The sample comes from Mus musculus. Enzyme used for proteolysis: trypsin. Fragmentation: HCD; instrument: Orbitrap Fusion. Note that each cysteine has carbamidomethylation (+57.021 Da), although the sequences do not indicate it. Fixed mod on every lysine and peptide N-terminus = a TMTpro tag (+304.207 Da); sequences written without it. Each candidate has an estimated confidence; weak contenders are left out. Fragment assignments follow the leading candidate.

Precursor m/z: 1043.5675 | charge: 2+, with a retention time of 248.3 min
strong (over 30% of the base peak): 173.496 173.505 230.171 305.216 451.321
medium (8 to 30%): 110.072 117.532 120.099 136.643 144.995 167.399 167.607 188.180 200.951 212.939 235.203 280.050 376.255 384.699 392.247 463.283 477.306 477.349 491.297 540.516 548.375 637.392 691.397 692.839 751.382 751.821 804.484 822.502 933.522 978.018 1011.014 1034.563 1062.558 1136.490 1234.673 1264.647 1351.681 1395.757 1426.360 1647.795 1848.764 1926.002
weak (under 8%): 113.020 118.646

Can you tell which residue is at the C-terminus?
That is lysine (K).

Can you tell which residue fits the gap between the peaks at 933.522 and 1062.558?
Delta = 129.036; match: glutamate (E) (residue mass 129.043).

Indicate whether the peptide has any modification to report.
None to report.

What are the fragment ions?
451.321 → y1
822.502 → y5
1395.757 → y10
392.247 → b1
463.283 → b2
691.397 → b4
804.484 → b5
933.522 → b6
1062.558 → b7
1264.647 → b9
1351.681 → b10
548.375 → a3
1034.563 → precursor-H2O++
305.216 → cleaved tag

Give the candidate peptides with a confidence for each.
SAIDLEEMASGLNK (near certain)

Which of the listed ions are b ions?
b1, b2, b4, b5, b6, b7, b9 and b10.

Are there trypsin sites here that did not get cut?
Zero.

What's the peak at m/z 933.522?
You are looking at b6 at m/z 933.522, which corresponds to the first 6 residues (SAIDLE), charge 1+.

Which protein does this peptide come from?
Signal recognition particle subunit SRP54 (Srp54, P14576), residues 58 to 71; the same sequence is also encoded elsewhere (other genes: 2).